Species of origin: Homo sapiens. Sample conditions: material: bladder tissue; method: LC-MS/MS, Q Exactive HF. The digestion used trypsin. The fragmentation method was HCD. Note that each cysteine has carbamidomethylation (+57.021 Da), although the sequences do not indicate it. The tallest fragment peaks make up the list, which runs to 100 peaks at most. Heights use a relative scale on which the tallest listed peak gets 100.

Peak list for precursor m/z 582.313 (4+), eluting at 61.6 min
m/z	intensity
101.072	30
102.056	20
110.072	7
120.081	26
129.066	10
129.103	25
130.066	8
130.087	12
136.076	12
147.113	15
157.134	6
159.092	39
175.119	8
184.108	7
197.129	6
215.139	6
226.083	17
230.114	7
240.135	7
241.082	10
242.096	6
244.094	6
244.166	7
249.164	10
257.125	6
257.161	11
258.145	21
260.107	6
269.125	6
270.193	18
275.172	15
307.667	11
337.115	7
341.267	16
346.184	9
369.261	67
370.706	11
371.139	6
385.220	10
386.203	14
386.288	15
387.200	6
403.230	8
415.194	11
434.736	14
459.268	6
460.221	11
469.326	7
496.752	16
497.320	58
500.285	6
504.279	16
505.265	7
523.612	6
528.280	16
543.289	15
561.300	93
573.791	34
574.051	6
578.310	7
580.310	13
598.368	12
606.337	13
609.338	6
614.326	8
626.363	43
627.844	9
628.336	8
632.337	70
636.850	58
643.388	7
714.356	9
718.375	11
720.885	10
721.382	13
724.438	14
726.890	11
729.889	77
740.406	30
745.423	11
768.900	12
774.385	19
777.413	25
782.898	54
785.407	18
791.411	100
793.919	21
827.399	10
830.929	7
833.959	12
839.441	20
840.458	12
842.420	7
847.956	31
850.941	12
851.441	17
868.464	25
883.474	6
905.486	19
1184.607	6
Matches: {"RLVQENQWLREELAGTQQK": "almost certain, 99%"}
Modified residues: none
Bonds covered: 16 of 18
Protein: Kinesin light chain 2 (KLC2, Q9H0B6)
Position in protein: 101-119
Precursor neutral mass: 2325.223 Da
Order taken from the database: R1-L2, R10-E11
Assignments:
- 147.11: y1 +K
- 275.17: y2 +Q
- 403.23: y3 +Q
- 504.28: y4 +T
- 561.30: y5 +G
- 632.34: y6 +A
- 745.42: y7 +L
- 580.31: y10^2 +REE
- 636.85: y11^2 +L
- 729.89: y12^2 +W
- 793.92: y13^2 +Q
- 850.94: y14^2 +N
- 270.19: b2 +RL
- 369.26: b3 +V
- 497.32: b4 +Q
- 249.16: b4^2
- 626.36: b5 +E
- 740.41: b6 +N
- 370.71: b6^2
- 868.46: b7 +Q
- 434.74: b7^2
- 726.89: b11^2
- 791.41: b12^2 +E
- 847.96: b13^2 +L
- 883.47: b14^2 +A
- 129.10: y1-H2O
- 130.09: y1-NH3
- 257.16: y2-H2O
- 258.15: y2-NH3
- 385.22: y3-H2O
- 386.20: y3-NH3
- 543.29: y5-H2O
- 614.33: y6-H2O
- 307.67: y6-H2O^2
- 627.84: y11-H2O^2
- 628.34: y11-NH3^2
- 720.89: y12-H2O^2
- 721.38: y12-NH3^2
- 785.41: y13-NH3^2
- 842.42: y14-NH3^2
- 609.34: b5-NH3
- 851.44: b7-NH3
- 718.38: b11-NH3^2
- 782.90: b12-NH3^2
- 839.44: b13-NH3^2
- 341.27: a3
- 469.33: a4
- 598.37: a5
- 129.07: internal AG
- 226.08: internal EN-H2O
- 230.11: internal TQ
- 244.09: internal EN
- 257.13: internal QQ
- 415.19: internal REE
- 528.28: internal LREE
- 101.07: imm. Q
- 102.06: imm. E
- 159.09: imm. W